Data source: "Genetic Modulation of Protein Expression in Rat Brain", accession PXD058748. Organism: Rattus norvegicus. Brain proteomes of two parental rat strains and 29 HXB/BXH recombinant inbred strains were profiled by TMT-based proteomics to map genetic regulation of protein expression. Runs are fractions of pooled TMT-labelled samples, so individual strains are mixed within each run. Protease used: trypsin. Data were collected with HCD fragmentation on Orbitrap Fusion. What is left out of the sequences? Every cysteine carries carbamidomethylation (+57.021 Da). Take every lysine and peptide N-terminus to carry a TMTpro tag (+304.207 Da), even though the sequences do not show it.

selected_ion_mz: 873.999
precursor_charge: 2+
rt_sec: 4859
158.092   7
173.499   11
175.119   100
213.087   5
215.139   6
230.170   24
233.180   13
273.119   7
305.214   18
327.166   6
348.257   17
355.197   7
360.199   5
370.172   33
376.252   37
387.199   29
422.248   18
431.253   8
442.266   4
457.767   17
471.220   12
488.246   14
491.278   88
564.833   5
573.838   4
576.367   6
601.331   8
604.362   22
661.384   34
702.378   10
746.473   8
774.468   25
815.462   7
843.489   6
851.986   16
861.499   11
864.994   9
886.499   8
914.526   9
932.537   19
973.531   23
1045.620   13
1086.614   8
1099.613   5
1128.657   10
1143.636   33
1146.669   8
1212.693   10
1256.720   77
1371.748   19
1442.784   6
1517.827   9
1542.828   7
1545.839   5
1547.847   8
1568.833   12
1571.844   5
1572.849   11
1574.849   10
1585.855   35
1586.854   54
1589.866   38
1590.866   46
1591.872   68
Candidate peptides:
* ADIGISALTITPDR - 99%
Mods: only the fixed ones | Calculated monoisotopic mass: 1745.9848 Da | Share of listed intensity explained: 62% | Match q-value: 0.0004 | Species: Rattus norvegicus
Ions assigned:
mz,ion
158.092,y1-NH3
175.119,y1
213.087,int. PD
215.139,int. LT
273.119,y2-NH3
305.214,intact tag
348.257,a1
370.172,y3-NH3
376.252,b1
387.199,y3
471.220,y4-NH3
488.246,y4
491.278,b2
576.367,a3
601.331,y5
604.362,b3
661.384,b4
702.378,y6
746.473,a5
774.468,b5
815.462,y7
843.489,b6-H2O
861.499,b6
864.994,prec-H2O^2
886.499,y8
914.526,b7-H2O
932.537,b7
973.531,y9
1045.620,b8
1086.614,y10
1128.657,b9-H2O
1143.636,y11
1146.669,b9
1256.720,y12
1371.748,y13